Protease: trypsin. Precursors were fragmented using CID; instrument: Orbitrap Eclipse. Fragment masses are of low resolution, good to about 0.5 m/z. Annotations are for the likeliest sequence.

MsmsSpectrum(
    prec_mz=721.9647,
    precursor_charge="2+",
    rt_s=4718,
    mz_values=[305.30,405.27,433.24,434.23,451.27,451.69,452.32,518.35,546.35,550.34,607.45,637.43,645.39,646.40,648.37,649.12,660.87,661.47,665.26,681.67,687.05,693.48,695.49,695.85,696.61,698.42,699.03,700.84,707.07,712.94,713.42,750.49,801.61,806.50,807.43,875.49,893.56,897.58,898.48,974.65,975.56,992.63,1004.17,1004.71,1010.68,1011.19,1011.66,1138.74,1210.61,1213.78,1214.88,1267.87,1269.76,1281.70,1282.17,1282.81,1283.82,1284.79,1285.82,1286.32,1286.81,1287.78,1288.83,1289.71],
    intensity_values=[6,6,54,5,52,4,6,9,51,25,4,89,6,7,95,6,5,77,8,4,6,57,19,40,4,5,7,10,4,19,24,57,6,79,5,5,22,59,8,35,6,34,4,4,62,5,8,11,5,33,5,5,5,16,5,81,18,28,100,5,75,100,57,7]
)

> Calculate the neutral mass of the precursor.
First m/z − 1.00728, then × 2: 1441.915 Da.

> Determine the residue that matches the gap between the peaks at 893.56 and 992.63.
The residue mass of valine (V) is 99.07, which matches the gap of 99.07.

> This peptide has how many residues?
7 residues.

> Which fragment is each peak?
y1 +K[+304.2071] = 451.27 | y2 +V = 550.34 | y3 +S = 637.43 | y4 +I = 750.49 | y5 +F = 897.58 | y6 +L = 1010.68 | b1 +[+304.2071]-Q = 433.24 | b2 +L = 546.35 | b3 +F = 693.48 | b4 +I = 806.50 | b5 +S = 893.56 | b6 +V = 992.63 | b5-H2O = 875.49 | b6-H2O = 974.65 | a1 = 405.27 | a2 = 518.35 | parent-H2O(2+) = 712.94 | b4+i = 807.43 | y5+i = 898.48

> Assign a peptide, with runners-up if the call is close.
[+304.2071]-QLFISVK[+304.2071], confident

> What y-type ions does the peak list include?
y1, y2, y3, y4, y5 and y6.

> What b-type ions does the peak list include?
b1, b2, b3, b4, b5 and b6.